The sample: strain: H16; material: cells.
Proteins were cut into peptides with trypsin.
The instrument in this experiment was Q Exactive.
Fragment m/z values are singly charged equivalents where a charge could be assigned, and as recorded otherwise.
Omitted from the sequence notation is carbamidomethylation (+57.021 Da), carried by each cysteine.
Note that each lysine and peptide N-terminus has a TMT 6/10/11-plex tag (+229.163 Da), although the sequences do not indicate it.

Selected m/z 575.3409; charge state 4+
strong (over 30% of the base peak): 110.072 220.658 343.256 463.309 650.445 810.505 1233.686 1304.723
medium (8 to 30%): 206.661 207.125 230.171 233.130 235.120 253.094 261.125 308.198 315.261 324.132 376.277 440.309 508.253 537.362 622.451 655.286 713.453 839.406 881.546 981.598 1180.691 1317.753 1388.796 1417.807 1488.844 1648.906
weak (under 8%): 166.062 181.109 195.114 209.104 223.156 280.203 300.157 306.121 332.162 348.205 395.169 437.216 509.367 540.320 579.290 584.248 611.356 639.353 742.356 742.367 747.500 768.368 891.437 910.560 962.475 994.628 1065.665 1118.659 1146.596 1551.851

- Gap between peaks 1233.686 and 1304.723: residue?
  The separation is 71.037, consistent with alanine (A) at residue mass 71.037.

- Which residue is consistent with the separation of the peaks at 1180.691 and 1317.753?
  With a residue mass of 137.059, histidine (H) matches the gap of 137.062.

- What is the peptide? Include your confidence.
  LPPLPYAHDALAPHISK
Conf.: almost certain, 99%
Runners-up: -

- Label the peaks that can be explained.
  376.28 -> y1 | 463.31 -> y2 | 713.45 -> y4 | 810.51 -> y5 | 881.55 -> y6 | 994.63 -> y7 | 1065.67 -> y8 | 1180.69 -> y9 | 1317.75 -> y10 | 1388.80 -> y11 | 1551.85 -> y12 | 1648.91 -> y13 | 343.26 -> b1 | 440.31 -> b2 | 537.36 -> b3 | 650.45 -> b4 | 747.50 -> b5 | 910.56 -> b6 | 981.60 -> b7 | 1118.66 -> b8 | 1233.69 -> b9 | 1304.72 -> b10 | 1417.81 -> b11 | 1488.84 -> b12 | 315.26 -> a1 | 509.37 -> a3 | 622.45 -> a4 | 181.11 -> internal-AH-CO | 195.11 -> internal-PP | 207.13 -> internal-PH-CO | 209.10 -> internal-AH | 233.13 -> internal-PY-CO | 235.12 -> internal-PH | 253.09 -> internal-HD | 261.13 -> internal-PY | 300.16 -> internal-DAL | 308.20 -> internal-PPL | 324.13 -> internal-AHD | 332.16 -> internal-PYA | 348.21 -> internal-PHI | 395.17 -> internal-AHDA | 437.22 -> internal-HDAL | 584.25 -> internal-PYAHD | 639.35 -> internal-PPLPYA | 655.29 -> internal-PYAHDA | 110.07 -> H immonium | 230.17 -> intact tag

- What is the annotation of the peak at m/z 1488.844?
  Identity of m/z 1488.844: b12 - the first 12 residues (LPPLPYAHDALA), charge 1+.

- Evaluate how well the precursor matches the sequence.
  Error +1.9 ppm vs. calculated m/z 575.3398.

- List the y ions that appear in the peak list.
  y1, y2, y4, y5, y6, y7, y8, y9, y10, y11, y12 and y13.